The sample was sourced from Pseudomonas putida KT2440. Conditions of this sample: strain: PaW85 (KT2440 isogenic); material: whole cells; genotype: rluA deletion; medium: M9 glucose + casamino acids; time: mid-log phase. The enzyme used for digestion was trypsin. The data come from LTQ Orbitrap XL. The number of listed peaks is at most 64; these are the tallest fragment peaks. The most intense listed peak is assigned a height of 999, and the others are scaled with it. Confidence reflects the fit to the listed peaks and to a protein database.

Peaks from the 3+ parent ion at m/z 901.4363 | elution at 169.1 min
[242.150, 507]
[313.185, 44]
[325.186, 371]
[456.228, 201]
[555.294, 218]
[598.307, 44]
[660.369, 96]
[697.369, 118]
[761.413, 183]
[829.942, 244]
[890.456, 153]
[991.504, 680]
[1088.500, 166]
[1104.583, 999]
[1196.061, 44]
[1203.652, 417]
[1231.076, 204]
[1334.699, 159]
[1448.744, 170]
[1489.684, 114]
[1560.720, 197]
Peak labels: 242.150 (b2), 313.185 (b3), 697.369 (y5), 1088.500 (y19²⁺), 1231.076 (y22²⁺), 1489.684 (y12), 1560.720 (y13)
Possible sequences:
#1 IQATLTDDQGVASYDADQLKQYMK (confidence 90%)
Precursor error: -1.3 ppm | Source protein: Glutamate synthase [NADPH] large chain (gltB, Q88CV4) | Location: 436-459 | Taxon: Pseudomonas putida | Stretches of unproven order: I1-Q2, T4-L5, T6-V11, S13-L19, K20-K24
Probable co-eluting peptide: AAPLNMVITETGAATAAAK, 2+, precursor 900.98. Ions: 660.369 (y8), 761.413 (y9), 890.456 (y10), 991.504 (y11), 1104.583 (y12), 1203.652 (y13), 1334.699 (y14), 1448.744 (y15)